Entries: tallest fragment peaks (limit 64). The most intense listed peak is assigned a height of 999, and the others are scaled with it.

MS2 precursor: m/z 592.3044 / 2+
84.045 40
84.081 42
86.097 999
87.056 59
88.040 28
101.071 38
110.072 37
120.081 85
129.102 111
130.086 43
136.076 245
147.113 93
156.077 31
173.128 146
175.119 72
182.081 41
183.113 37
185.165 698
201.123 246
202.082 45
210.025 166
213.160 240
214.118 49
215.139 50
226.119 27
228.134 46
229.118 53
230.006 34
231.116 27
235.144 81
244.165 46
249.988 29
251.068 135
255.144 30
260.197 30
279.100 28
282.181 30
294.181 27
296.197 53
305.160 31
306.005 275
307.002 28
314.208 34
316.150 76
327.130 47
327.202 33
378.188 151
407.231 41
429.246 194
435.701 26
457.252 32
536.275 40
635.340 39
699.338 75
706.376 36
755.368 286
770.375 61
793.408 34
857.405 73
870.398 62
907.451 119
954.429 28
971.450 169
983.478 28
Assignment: VINSAYEM[+15.9949]IK
Est. probability: 0.99
PTMs: oxidation on M8
Intensity explained: 54%
Species: Porites lobata
Precursor neutral mass: 1182.594 Da
Residues whose order the peaks leave open: V1-I2
Peak assignments:
* 86.10 = imm. L/I
* 185.17 = a2
* 136.08 = imm. Y
* 213.16 = b2
* 971.45 = y8
* 907.45 = y8-CH4SO
* 129.10 = y1-H2O
* 147.11 = y1
* 699.34 = y5
* 857.41 = y7
* 770.38 = y6
* 87.06 = imm. N
* 228.13 = int IN
* 202.08 = int NS
* 130.09 = y1-NH3
* 84.08 = imm. K-NH3
* 407.23 = y3
* 84.05 = imm. E-H2O
* 536.28 = y4
* 635.34 = y5-CH4SO
* 706.38 = y6-CH4SO
* 793.41 = y7-CH4SO
* 327.20 = b3
* 260.20 = y2
* 954.43 = y8-NH3

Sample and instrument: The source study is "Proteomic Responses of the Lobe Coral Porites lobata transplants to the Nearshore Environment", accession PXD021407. The analysed material came from Porites lobata. The sample: material: coral fragment; extract: host S9 post-mitochondrial protein fraction, tryptic digest. The proteins were cleaved with trypsin. Acquired on Q Exactive with HCD.